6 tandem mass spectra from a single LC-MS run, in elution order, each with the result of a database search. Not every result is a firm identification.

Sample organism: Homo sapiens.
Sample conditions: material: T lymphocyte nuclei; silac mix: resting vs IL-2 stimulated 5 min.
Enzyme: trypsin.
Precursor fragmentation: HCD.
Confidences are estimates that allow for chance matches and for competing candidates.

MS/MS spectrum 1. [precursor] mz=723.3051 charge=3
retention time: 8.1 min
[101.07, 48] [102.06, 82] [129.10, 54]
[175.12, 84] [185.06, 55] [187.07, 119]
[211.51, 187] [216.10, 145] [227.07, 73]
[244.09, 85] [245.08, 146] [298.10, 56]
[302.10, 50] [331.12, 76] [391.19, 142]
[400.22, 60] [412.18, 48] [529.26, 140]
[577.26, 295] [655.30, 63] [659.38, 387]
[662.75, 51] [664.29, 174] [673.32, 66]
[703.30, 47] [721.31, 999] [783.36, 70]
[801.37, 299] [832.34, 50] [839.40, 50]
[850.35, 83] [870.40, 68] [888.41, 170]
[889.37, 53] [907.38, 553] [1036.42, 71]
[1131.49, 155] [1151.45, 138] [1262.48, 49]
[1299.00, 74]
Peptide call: KGDVEGSQSQDEGEGSGESER picked at isotope +1 (prob. 0.90)
Chemical formula: C82H131N27O42 | Precursor neutral mass: 2166.893 Da (M+1 peak)
Identified fragments:
| m/z | ion |
|---|---|
| 175.12 | y1 |
| 391.19 | y3 |
| 577.26 | y5 |
| 664.29 | y6 |
| 721.31 | y7 |
| 850.35 | y8 |
| 907.38 | y9 |
| 1036.42 | y10 |
| 1151.45 | y11 |
| 400.22 | b4 |
| 529.26 | b5 |
| 673.32 | b7 |
| 801.37 | b8 |
| 888.41 | b9 |
| 1131.49 | b11 |
| 703.30 | y7-H2O |
| 832.34 | y8-H2O |
| 889.37 | y9-H2O |
| 1262.48 | y12-NH3 |
| 655.30 | b7-H2O |
| 783.36 | b8-H2O |
| 870.40 | b9-H2O |
| 187.07 | EG internal |
| 216.10 | SQ internal |
| 227.07 | DE-H2O internal |
| 244.09 | QD internal |
| 245.08 | DE internal |
| 302.10 | DEG internal |
| 331.12 | SQD internal |
| 101.07 | immonium Q |
| 102.06 | immonium E |

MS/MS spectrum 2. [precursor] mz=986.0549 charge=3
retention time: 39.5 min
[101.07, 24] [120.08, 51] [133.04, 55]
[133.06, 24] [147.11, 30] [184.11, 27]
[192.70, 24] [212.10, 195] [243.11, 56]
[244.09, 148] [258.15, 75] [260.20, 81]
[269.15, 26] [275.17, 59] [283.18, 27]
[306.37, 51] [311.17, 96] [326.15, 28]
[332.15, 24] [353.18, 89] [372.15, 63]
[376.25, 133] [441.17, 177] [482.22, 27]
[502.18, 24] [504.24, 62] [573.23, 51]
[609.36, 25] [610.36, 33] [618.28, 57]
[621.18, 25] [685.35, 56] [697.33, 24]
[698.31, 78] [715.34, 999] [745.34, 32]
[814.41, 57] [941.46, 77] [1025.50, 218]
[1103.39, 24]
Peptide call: DQQNSDTDSFGDAC(+57.02)DNC(+57.02)PNVPNNDQK picked at isotope +1 (prob. 0.90)
Chemical formula: C114H171N37O52S2 | Precursor neutral mass: 2955.143 Da (M+1 peak)
Identified fragments:
| m/z | ion |
|---|---|
| 147.11 | y1 |
| 275.17 | y2 |
| 504.24 | y4 |
| 618.28 | y5 |
| 715.34 | y6 |
| 814.41 | y7 |
| 1025.50 | y9 |
| 244.09 | b2 |
| 372.15 | b3 |
| 573.23 | b5 |
| 258.15 | y2-NH3 |
| 697.33 | y6-H2O |
| 698.31 | y6-NH3 |
| 184.11 | PN-CO internal |
| 212.10 | PN internal |
| 243.11 | QN internal |
| 311.17 | PNV internal |
| 326.15 | PNN internal |
| 441.17 | PNND internal |
| 101.07 | immonium Q |
| 120.08 | immonium F |
| 133.04 | immonium C(cam) |

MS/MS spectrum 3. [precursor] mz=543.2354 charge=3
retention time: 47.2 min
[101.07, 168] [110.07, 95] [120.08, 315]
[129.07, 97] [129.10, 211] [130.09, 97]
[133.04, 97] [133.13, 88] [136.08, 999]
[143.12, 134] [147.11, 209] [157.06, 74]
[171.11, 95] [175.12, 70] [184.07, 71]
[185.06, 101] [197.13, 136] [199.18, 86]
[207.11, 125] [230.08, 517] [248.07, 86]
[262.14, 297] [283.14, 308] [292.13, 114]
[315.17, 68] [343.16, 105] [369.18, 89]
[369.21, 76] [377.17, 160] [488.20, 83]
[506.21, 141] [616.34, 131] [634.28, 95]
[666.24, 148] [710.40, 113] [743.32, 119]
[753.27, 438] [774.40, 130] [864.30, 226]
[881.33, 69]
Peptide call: N(+0.98)NIAYGLQSC(+57.02)EDDK (prob. 0.60) / NN(+0.98)IAYGLQSC(+57.02)EDDK (prob. 0.35)
The fragments leave the site open.
Precursor neutral mass: 1626.684 Da
Identified fragments for the leading candidate:
| m/z | ion |
|---|---|
| 147.11 | y1 |
| 262.14 | y2 |
| 377.17 | y3 |
| 506.21 | y4 |
| 666.24 | y5 |
| 753.27 | y6 |
| 881.33 | y7 |
| 230.08 | b2 |
| 343.16 | b3 |
| 634.28 | b6 |
| 129.10 | y1-H2O |
| 130.09 | y1-NH3 |
| 488.20 | y4-H2O |
| 864.30 | y7-NH3 |
| 315.17 | a3 |
| 143.12 | GL-CO internal |
| 171.11 | GL internal |
| 248.07 | SC(+57.02) internal |
| 292.13 | AYG internal |
| 101.07 | immonium Q |
| 133.04 | immonium C(cam) |
| 136.08 | immonium Y |

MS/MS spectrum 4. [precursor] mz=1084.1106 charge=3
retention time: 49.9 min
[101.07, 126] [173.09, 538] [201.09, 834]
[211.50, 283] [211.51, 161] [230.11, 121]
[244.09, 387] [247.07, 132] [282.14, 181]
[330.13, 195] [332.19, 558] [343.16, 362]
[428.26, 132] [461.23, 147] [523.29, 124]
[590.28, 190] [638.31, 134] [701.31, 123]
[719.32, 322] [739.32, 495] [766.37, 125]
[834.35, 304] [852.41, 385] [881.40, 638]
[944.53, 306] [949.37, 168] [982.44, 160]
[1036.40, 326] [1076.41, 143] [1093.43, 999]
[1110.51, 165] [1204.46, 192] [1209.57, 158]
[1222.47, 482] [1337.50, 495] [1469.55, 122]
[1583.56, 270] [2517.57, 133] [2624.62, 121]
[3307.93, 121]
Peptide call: AEEPPSQLDQDTQVQDMDEGSDDEEEGQK picked at isotope +1 (prob. 0.90)
Chemical formula: C128H197N35O62S | Precursor neutral mass: 3249.310 Da (M+1 peak)
Identified fragments:
| m/z | ion |
|---|---|
| 332.19 | y3 |
| 461.23 | y4 |
| 590.28 | y5 |
| 719.32 | y6 |
| 834.35 | y7 |
| 949.37 | y8 |
| 1036.40 | y9 |
| 1093.43 | y10 |
| 1222.47 | y11 |
| 1337.50 | y12 |
| 1583.56 | y14 |
| 201.09 | b2 |
| 330.13 | b3 |
| 739.32 | b7 |
| 852.41 | b8 |
| 701.31 | y6-H2O |
| 1204.46 | y11-H2O |
| 173.09 | a2 |
| 230.11 | TQ internal |
| 244.09 | DQ internal |
| 247.07 | DM internal |
| 282.14 | PPS internal |
| 343.16 | VQD internal |
| 523.29 | PPSQL internal |
| 638.31 | PPSQLD internal |
| 101.07 | immonium Q |

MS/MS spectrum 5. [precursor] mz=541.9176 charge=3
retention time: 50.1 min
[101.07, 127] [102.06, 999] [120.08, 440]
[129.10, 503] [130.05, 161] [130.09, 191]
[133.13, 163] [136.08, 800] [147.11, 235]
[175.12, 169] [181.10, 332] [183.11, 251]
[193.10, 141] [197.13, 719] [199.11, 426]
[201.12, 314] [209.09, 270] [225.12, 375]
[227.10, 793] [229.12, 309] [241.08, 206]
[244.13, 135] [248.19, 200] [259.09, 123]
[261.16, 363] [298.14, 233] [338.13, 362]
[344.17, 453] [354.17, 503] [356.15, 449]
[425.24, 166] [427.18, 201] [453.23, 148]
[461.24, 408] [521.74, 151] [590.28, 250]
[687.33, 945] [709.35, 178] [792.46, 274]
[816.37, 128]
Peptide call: (-17.03)-QLEVEPEEPEAENK (prob. 0.99)
Chemical formula: C69H106N16O29 | Precursor mass error: -0.1 ppm | Precursor neutral mass: 1622.731 Da
Identified fragments:
| m/z | ion |
|---|---|
| 147.11 | y1 |
| 261.16 | y2 |
| 461.24 | y4 |
| 590.28 | y5 |
| 687.33 | y6 |
| 344.17 | y6²⁺ |
| 816.37 | y7 |
| 521.74 | y9²⁺ |
| 225.12 | b2 |
| 354.17 | b3 |
| 453.23 | b4 |
| 129.10 | y1-H2O |
| 130.09 | y1-NH3 |
| 244.13 | y2-NH3 |
| 197.13 | a2 |
| 425.24 | a4 |
| 298.14 | PEA internal |
| 338.13 | EPE-H2O internal |
| 356.15 | EPE internal |
| 427.18 | EPEA internal |
| 101.07 | immonium Q |
| 102.06 | immonium E |

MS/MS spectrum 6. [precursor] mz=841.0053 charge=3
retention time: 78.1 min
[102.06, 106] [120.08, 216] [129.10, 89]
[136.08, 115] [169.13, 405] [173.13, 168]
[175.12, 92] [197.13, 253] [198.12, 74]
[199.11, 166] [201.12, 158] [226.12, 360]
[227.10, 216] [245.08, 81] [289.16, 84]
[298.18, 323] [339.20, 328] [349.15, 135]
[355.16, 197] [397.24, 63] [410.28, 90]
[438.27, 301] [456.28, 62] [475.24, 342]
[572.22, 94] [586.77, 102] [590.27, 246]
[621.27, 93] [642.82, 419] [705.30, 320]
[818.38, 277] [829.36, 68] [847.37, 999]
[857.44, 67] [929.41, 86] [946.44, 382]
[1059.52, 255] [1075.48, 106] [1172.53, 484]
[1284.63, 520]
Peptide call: NSFYM(+15.99)GTC(+57.02)QDEPEQLDDWNR (prob. 0.99)
Chemical formula: C105H149N29O40S2 | Precursor mass error: -0.7 ppm | Precursor neutral mass: 2519.994 Da
Identified fragments:
| m/z | ion |
|---|---|
| 175.12 | y1 |
| 289.16 | y2 |
| 475.24 | y3 |
| 590.27 | y4 |
| 705.30 | y5 |
| 818.38 | y6 |
| 946.44 | y7 |
| 1075.48 | y8 |
| 1172.53 | y9 |
| 586.77 | y9²⁺ |
| 349.15 | b3 |
| 929.41 | y7-NH3 |
| 355.16 | PEQ internal |
| 102.06 | immonium E |
| 120.08 | immonium F |
| 136.08 | immonium Y |